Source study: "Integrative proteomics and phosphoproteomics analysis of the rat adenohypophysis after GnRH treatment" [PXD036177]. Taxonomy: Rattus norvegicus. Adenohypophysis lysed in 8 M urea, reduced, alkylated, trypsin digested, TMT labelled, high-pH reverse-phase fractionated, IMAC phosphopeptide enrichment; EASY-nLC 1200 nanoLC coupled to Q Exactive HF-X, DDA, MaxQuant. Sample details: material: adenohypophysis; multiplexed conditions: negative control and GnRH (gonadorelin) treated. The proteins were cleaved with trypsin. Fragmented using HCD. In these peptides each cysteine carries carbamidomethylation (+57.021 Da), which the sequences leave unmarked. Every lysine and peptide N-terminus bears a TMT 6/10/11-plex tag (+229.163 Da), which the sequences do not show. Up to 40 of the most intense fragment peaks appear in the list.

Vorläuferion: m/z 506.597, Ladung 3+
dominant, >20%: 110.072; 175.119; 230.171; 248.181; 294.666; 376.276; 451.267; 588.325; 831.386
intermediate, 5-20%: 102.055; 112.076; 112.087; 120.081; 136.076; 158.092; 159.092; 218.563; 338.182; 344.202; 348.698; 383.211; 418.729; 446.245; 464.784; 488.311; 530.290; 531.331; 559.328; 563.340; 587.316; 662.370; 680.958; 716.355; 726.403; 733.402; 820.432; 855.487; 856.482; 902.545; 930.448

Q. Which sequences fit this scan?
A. GWGGEDVHLYR (0.99)

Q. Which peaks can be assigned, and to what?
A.
ion	m/z
Imm-E	102.055
Imm-H	110.072
Imm-R-NH3	112.087
Imm-Y	136.076
y1-NH3	158.092
Imm-W	159.092
y1	175.119
cleaved tag	230.171
y4^2	294.666
y2	338.182
y5^2	344.202
y3	451.267
b3	530.290
b4	587.316
y4	588.325
b5	716.355
b6	831.386
b7	930.448

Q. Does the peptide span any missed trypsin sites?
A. Missed sites: 0.

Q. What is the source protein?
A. Hexosyltransferase (Csgalnact2, A6IL55), residues 454 to 464; it is shared, with other genes numbering 1.

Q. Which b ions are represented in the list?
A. b3, b4, b5, b6 and b7.